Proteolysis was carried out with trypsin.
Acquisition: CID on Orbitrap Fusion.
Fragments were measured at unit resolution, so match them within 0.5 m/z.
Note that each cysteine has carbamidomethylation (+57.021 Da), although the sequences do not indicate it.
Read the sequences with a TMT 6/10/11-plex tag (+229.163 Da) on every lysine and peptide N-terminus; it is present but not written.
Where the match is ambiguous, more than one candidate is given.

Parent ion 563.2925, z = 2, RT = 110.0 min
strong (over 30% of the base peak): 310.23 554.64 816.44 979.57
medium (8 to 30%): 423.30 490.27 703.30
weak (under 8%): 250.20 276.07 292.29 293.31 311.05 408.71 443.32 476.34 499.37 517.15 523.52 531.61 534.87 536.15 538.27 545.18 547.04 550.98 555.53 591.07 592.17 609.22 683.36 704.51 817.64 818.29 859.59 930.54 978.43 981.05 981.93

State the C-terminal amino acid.
Glutamine, symbol Q.

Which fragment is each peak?
y_2 +YQ at 310.23; y_3 +L at 423.30; y_4 +W at 609.22; b_3 +ESA at 517.15; b_4 +W at 703.30; b_5 +L at 816.44; b_6 +Y at 979.57; y_2-H2O at 292.29; precursor-H2O++ at 554.64; b_5 M+1 at 817.64

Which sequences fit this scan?
1. ESAWLYQ (strong)

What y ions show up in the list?
y2, y3 and y4.